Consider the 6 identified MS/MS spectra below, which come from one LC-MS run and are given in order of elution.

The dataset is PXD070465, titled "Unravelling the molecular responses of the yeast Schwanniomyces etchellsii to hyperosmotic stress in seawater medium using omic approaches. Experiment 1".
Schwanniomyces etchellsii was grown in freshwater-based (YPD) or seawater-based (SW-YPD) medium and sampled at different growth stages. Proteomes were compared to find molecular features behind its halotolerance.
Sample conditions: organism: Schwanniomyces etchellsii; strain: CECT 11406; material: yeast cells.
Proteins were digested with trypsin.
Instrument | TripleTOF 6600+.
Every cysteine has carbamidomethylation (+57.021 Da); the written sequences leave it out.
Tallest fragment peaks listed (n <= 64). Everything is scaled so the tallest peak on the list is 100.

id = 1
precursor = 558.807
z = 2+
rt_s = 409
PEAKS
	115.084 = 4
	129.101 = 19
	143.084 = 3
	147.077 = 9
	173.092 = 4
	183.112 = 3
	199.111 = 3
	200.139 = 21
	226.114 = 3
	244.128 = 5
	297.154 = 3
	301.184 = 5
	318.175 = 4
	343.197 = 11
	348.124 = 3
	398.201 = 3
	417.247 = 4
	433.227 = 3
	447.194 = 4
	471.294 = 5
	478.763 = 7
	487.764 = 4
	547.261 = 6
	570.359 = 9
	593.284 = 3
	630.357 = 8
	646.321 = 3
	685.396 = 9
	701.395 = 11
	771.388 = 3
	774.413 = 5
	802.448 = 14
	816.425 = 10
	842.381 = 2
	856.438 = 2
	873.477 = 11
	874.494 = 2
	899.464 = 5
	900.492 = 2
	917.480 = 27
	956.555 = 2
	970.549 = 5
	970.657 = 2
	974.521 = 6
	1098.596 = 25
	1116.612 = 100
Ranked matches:
1. AKTMDVKPVQ: 0.99
Formula: C48H85N13O15S
Fragment assignments: 147.077 -> y1 +Q; 343.197 -> y3 +PV; 471.294 -> y4 +K; 570.359 -> y5 +V; 685.396 -> y6 +D; 816.425 -> y7 +M; 917.480 -> y8 +T; 200.139 -> b2 +AK; 301.184 -> b3 +T; 547.261 -> b5 +MD; 646.321 -> b6 +V; 774.413 -> b7 +K; 970.549 -> b9 +PV; 899.464 -> y8-H2O; 183.112 -> b2-NH3; 1116.612 -> prec; 348.124 -> internal TMD; 447.194 -> internal TMDV
Likely co-fragmented peptide: AATATANVVGGGK (2+), giving 244.128 -> b3; 318.175 -> y4; 417.247 -> y5; 630.357 -> y7; 701.395 -> y8; 873.477 -> y10; 974.521 -> y11

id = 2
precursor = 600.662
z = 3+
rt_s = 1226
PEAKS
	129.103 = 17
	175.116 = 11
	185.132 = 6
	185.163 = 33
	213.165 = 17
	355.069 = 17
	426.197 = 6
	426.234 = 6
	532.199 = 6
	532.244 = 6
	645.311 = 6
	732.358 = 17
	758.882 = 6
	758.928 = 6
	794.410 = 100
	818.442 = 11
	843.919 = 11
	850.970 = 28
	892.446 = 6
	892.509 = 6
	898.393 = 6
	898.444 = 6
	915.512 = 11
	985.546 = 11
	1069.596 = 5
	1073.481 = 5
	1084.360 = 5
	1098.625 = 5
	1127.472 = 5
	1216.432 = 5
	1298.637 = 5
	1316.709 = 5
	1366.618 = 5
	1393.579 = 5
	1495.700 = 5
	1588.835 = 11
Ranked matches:
1. VLADTTTIEKPLLDDR: 0.90
Formula: C78H134N20O28
Fragment assignments: 175.116 -> y1 +R; 985.546 -> y8; 1098.625 -> y9 +I; 758.882 -> y13 2+; 794.410 -> y14 2+ +A; 850.970 -> y15 2+ +L; 185.163 -> a2

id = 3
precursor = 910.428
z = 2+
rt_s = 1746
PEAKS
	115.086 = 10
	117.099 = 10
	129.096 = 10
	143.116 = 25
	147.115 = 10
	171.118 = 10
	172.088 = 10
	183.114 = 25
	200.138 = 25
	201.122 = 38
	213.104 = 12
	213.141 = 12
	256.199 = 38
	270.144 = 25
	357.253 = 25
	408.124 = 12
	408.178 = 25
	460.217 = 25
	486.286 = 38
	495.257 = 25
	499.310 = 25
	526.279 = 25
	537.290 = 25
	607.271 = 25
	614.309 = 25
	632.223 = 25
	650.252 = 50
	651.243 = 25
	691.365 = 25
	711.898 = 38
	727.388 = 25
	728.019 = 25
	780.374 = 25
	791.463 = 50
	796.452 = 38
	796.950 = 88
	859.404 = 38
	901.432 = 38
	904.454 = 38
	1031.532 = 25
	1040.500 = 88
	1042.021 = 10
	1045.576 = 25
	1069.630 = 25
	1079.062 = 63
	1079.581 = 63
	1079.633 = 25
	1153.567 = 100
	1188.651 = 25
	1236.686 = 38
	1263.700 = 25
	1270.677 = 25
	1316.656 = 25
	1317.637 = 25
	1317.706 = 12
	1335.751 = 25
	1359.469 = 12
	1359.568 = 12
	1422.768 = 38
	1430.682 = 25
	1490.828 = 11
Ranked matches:
1. QNFNYLSFDSLASGEK: 0.90
Formula: C81H118N20O28
Fragment assignments: 147.115 -> y1 +K; 691.365 -> y7; 1040.500 -> y10 +SFD; 1153.567 -> y11 +L; 1316.656 -> y12 +Y; 1430.682 -> y13 +N; 780.374 -> b6; 650.252 -> b5-NH3; 901.432 -> prec-H2O 2+

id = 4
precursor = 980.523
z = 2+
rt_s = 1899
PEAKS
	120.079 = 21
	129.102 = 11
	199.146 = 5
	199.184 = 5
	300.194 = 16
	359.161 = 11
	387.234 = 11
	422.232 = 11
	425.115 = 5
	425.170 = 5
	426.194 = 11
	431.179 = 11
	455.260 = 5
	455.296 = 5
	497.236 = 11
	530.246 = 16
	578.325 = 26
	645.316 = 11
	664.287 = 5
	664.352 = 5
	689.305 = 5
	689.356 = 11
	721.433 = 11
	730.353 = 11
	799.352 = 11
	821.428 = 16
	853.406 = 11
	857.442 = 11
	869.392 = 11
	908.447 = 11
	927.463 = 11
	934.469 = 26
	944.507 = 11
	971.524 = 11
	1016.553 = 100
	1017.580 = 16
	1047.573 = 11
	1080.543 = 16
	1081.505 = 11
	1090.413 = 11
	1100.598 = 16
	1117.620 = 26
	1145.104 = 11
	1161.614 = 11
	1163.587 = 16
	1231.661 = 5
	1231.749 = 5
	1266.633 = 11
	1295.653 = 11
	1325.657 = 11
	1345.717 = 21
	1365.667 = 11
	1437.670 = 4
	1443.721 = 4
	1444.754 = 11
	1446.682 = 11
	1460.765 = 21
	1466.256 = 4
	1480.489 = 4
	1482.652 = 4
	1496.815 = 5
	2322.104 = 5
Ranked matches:
1. SIVSLDDITPNNIGVFQK: 0.90
Formula: C87H142N22O29
Fragment assignments: 422.232 -> y3 +FQK; 578.325 -> y5 +GV; 1016.553 -> y9; 1117.620 -> y10 +T; 1345.717 -> y12 +DI; 1460.765 -> y13 +D; 300.194 -> b3 +SIV; 730.353 -> b7; 944.507 -> b9 +IT; 129.102 -> y1-H2O; 664.352 -> y12-H2O 2+; 1443.721 -> y13-NH3; 1365.667 -> b13-NH3; 971.524 -> prec-H2O 2+; 431.179 -> internal SLDD; 120.079 -> F immonium

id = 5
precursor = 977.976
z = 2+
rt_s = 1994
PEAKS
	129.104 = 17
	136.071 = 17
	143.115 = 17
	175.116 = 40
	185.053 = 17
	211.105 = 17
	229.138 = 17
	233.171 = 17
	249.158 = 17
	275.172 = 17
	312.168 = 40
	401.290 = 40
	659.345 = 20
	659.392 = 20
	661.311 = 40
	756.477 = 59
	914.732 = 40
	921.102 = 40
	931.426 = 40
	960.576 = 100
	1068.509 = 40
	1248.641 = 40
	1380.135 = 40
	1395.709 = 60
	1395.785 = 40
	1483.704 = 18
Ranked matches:
1. SSEGAQFCQGFGGIGALLR: 0.90
Formula: C84H131N25O27S
Fragment assignments: 175.116 -> y1 +R; 401.290 -> y3 +LL; 756.477 -> y8; 960.576 -> y10 +GF; 1248.641 -> y12 +CQ; 1395.709 -> y13 +F

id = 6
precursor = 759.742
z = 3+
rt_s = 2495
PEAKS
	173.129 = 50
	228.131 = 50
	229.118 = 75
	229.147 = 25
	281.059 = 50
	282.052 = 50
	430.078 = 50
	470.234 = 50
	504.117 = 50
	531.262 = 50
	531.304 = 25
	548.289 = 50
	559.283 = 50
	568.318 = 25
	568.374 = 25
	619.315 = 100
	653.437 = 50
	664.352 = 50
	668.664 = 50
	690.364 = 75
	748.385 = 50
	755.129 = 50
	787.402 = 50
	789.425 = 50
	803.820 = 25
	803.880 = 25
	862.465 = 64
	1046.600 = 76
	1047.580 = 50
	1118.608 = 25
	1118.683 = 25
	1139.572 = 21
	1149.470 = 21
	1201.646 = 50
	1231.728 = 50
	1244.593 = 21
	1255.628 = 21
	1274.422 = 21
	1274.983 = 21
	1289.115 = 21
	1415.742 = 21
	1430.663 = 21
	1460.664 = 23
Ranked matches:
1. DISTAGFISAIPTTLVAAPFER: 0.90
Formula: C104H165N25O32
Fragment assignments: 548.289 -> y4; 619.315 -> y5 +A; 690.364 -> y6 +A; 789.425 -> y7 +V; 1201.646 -> y11; 229.118 -> b2 +DI; 531.262 -> y4-NH3; 470.234 -> b5-H2O; 787.402 -> b8-H2O